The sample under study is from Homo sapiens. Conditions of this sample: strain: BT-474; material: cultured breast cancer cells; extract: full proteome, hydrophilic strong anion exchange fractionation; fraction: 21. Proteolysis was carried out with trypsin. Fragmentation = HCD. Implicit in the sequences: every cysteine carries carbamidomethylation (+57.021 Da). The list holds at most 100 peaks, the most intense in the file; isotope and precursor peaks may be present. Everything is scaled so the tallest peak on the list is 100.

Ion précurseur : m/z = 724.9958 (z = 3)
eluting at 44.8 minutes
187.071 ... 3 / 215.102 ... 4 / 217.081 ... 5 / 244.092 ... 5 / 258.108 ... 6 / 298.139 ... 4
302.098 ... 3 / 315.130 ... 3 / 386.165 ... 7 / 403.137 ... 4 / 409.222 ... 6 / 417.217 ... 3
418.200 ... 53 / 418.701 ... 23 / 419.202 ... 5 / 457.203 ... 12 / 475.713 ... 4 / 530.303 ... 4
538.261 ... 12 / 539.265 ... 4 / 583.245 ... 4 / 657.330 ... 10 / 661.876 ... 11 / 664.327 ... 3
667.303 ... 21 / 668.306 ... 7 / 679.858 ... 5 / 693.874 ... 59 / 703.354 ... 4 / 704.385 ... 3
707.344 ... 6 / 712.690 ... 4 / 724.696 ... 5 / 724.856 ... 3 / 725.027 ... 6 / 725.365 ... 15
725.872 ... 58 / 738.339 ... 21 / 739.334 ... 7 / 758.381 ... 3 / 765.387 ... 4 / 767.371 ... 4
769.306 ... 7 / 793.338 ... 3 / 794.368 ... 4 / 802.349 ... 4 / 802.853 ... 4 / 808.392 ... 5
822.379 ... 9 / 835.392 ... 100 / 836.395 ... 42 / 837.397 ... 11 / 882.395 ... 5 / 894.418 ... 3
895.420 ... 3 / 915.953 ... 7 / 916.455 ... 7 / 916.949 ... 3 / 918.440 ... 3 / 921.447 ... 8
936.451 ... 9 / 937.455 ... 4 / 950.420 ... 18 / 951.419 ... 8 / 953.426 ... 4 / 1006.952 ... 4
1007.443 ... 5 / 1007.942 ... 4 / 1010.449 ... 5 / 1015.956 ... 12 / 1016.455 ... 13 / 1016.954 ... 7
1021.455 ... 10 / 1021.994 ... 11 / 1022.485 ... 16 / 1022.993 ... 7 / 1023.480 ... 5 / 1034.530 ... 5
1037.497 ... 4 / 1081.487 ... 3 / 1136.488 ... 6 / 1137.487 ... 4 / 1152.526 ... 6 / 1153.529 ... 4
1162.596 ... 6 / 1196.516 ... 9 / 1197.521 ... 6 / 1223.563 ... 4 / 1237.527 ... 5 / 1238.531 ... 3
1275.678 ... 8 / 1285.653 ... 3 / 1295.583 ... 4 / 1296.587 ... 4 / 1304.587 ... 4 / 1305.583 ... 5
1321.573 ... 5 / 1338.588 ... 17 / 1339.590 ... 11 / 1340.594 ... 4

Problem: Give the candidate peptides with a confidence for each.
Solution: [+43.0058]-VDQALHTQTDADPAEEYAR
Probability: 0.99

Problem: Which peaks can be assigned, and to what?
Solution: y3 409.222; y4 538.261; y5 667.303; y6 738.339; y7 835.392; y7++ 418.200; y8 950.420; y8++ 475.713; y9 1021.455; y10 1136.488; y11 1237.527; y14++ 802.349; y16++ 894.418; y18++ 1015.956; b2 258.108; b3 386.165; b4 457.203; b6 707.344; b7 808.392; b8 936.451; b9 1037.497; b10 1152.526; b11 1223.563; b12 1338.588; y14-H2O++ 793.338; y18-H2O++ 1006.952; b8-H2O 918.440; b12-NH3 1321.573; int. DA 187.071; int. TD 217.081; int. DQ 244.092; int. PAE 298.139; int. DAD 302.098; int. DQA 315.130; y7++ isotope 418.701; y7++ 2nd isotope 419.202; y4 isotope 539.265; y5 isotope 668.306; y14++ isotope 802.853; y7 isotope 836.395; y7 2nd isotope 837.397; b8 isotope 937.455; y8 isotope 951.419; y18++ isotope 1016.455; y18++ 2nd isotope 1016.954; y10 isotope 1137.487; b10 isotope 1153.529; y11 isotope 1238.531; b12 isotope 1339.590; b12 2nd isotope 1340.594

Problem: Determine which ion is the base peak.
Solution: The identity of the m/z 835.392 peak is y7: the last 7 residues (PAEEYAR), charge 1+.

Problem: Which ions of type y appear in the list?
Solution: y3, y4, y5, y6, y7, y8, y9, y10, y11, y14, y16 and y18.

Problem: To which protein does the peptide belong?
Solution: Thimet oligopeptidase (THOP1, P52888), residues 560 to 578.

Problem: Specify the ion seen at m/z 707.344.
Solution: The peak at m/z 707.344 is the ion b6, which here means the first 6 residues (VDQALH), charge 1+.